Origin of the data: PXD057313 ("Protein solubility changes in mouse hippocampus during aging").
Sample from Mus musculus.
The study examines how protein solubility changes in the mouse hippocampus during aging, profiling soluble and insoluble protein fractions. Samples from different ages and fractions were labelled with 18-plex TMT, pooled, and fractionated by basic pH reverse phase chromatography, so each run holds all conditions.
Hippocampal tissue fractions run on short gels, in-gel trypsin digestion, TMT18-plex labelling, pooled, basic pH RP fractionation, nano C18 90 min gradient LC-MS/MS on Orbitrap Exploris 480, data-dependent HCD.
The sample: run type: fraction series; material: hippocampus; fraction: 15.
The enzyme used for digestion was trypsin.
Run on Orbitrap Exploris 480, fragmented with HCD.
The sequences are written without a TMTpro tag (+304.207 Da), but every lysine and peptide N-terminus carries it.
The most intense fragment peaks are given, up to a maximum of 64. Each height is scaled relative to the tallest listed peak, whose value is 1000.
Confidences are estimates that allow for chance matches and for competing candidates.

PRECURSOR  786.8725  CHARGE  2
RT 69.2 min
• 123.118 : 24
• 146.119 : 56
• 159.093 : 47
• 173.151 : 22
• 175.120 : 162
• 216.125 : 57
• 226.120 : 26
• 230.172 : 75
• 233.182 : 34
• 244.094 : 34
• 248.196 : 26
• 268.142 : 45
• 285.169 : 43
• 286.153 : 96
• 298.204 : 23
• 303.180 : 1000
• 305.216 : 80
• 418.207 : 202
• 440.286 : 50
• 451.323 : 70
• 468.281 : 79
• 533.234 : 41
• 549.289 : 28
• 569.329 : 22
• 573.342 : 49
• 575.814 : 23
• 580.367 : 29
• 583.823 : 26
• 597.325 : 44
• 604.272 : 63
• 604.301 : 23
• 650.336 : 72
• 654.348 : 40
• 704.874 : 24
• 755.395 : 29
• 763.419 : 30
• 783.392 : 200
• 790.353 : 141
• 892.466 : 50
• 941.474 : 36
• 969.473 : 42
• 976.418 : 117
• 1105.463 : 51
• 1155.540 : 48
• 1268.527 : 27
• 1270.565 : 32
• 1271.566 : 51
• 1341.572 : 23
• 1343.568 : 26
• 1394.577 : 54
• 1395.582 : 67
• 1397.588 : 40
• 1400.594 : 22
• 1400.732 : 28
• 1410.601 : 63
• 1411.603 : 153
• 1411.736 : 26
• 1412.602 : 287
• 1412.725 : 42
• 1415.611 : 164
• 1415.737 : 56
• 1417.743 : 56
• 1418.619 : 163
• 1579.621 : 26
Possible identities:
1. YEGEWADDQR (99%)
Calculated monoisotopic mass: 1571.7177 Da | Mass error: +8.1 ppm | Bond coverage: 9 of 9 | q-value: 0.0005 | Protein: Radial spoke head 1 homolog (Rsph1, Q8VIG3) | Protein's organism: Mus musculus | Observed mass: 1571.730 Da | Residues the ladder does not order: none
Ions assigned:
• 123.118 : 24 [?]
• 146.119 : 56 [?]
• 159.093 : 47 [imm W]
• 173.151 : 22 [?]
• 175.120 : 162 [y1]
• 216.125 : 57 [?]
• 226.120 : 26 [?]
• 230.172 : 75 [?]
• 233.182 : 34 [?]
• 244.094 : 34 [internal-DQ]
• 248.196 : 26 [?]
• 268.142 : 45 [?]
• 285.169 : 43 [y2-H2O]
• 286.153 : 96 [y2-NH3]
• 298.204 : 23 [?]
• 303.180 : 1000 [y2]
• 305.216 : 80 [intact tag]
• 418.207 : 202 [y3]
• 440.286 : 50 [a1]
• 451.323 : 70 [?]
• 468.281 : 79 [b1]
• 533.234 : 41 [y4]
• 549.289 : 28 [?]
• 569.329 : 22 [a2]
• 573.342 : 49 [?]
• 575.814 : 23 [?]
• 580.367 : 29 [?]
• 583.823 : 26 [?]
• 597.325 : 44 [b2]
• 604.272 : 63 [y5]
• 604.301 : 23 [?]
• 650.336 : 72 [?]
• 654.348 : 40 [b3]
• 704.874 : 24 [?]
• 755.395 : 29 [a4]
• 763.419 : 30 [?]
• 783.392 : 200 [b4]
• 790.353 : 141 [y6]
• 892.466 : 50 [?]
• 941.474 : 36 [a5]
• 969.473 : 42 [b5]
• 976.418 : 117 [y8]
• 1105.463 : 51 [y9]
• 1155.540 : 48 [b7]
• 1268.527 : 27 [?]
• 1270.565 : 32 [b8]
• 1271.566 : 51 [?]
• 1341.572 : 23 [?]
• 1343.568 : 26 [?]
• 1394.577 : 54 [?]
• 1395.582 : 67 [?]
• 1397.588 : 40 [?]
• 1400.594 : 22 [?]
• 1400.732 : 28 [?]
• 1410.601 : 63 [?]
• 1411.603 : 153 [?]
• 1411.736 : 26 [?]
• 1412.602 : 287 [?]
• 1412.725 : 42 [?]
• 1415.611 : 164 [?]
• 1415.737 : 56 [?]
• 1417.743 : 56 [?]
• 1418.619 : 163 [?]
• 1579.621 : 26 [?]